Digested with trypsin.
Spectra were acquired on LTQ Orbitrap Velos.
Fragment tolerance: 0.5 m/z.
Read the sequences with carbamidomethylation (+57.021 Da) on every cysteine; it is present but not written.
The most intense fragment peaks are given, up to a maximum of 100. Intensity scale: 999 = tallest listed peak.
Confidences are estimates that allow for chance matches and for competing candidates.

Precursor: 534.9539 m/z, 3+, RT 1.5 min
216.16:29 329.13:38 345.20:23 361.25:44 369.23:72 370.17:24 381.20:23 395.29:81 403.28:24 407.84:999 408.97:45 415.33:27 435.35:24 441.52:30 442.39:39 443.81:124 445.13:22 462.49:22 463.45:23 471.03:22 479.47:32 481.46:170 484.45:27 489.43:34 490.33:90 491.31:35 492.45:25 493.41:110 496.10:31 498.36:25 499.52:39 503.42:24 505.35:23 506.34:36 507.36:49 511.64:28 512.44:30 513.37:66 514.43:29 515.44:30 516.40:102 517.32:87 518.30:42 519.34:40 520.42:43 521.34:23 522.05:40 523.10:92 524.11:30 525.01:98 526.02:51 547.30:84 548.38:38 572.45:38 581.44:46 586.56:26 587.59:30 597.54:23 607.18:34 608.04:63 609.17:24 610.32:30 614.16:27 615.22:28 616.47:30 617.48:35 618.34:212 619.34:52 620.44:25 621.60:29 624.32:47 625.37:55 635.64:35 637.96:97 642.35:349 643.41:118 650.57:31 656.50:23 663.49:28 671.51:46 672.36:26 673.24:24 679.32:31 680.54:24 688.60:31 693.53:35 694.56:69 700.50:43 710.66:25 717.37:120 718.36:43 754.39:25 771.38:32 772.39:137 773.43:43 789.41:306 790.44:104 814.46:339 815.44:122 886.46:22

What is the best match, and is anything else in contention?
TNILAEFPVAWVDK
Conf.: 99%

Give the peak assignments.
y3 361.25
y4 547.30
y5 618.34
y6 717.37
y7 814.46
y7++ 407.84
y8++ 481.46
y11++ 637.96
b2 216.16
b3 329.13
b5 513.37
b6 642.35
b7 789.41
b7++ 395.29
b8 886.46
b8++ 443.81
b9++ 493.41
b7-NH3 772.39
b5 M+1 514.43
y4 M+1 548.38
y5 M+1 619.34
b6 M+1 643.41
y6 M+1 718.36
b7-NH3 M+1 773.43
b7 M+1 790.44
y7 M+1 815.44

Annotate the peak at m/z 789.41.
You are looking at b7 at m/z 789.41, which corresponds to the first 7 residues (TNILAEF), charge 1+.

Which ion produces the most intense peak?
The peak at m/z 407.84 is assigned to y7++, which represents the last 7 residues (PVAWVDK), charge 2+.

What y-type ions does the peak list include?
y3, y4, y5, y6, y7, y8 and y11.

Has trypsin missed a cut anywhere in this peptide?
No site was missed.